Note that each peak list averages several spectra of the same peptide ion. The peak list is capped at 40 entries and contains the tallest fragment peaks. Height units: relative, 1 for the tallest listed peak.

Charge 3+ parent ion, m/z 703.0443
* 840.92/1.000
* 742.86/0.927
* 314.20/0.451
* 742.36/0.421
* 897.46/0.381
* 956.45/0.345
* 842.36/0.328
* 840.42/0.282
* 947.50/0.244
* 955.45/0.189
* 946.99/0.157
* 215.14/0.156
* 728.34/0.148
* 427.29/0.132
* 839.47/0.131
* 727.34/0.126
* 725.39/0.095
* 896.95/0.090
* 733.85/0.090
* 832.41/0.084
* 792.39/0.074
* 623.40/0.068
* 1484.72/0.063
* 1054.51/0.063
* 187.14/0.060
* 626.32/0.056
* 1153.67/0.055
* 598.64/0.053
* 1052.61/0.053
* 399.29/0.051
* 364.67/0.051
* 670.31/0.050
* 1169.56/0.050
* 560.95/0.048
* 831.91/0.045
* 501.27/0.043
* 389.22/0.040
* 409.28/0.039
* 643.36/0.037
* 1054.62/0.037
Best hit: TLVLPVPAFN(+0.98)VIN(+0.98)GGSHAGNK (0.95)
Chemical formula: C95H151N25O29
Monoisotopic mass: 2106.1110 Da
Share of listed intensity explained: 72%
Cleavages seen: 12 of 20
Protein match: Enolase 1 (ENO1, P26301)
Protein positions: 148-168
Residues the ladder does not order: T1-L2, P7-F9, G15-H17, A18-K21
Assigned peaks:
  840.92 y17++
  742.86 y15++
  314.20 b3
  897.46 y18++
  842.36 y9
  947.50 y19++ isotope
  955.45 y10
  946.99 y19++
  215.14 b2
  427.29 b4
  727.34 y8
  733.85 y15-H2O++
  832.41 y17-NH3++
  792.39 y16++
  623.40 b6
  1484.72 y15
  1054.51 y11
  187.14 a2
  598.64 y18+++
  399.29 a4
  670.31 y7
  1169.56 y12
  831.91 y17-H2O++
  389.22 y4
  409.28 b4-H2O

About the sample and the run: The material is from Zea mays. Which fragmentation method? CID.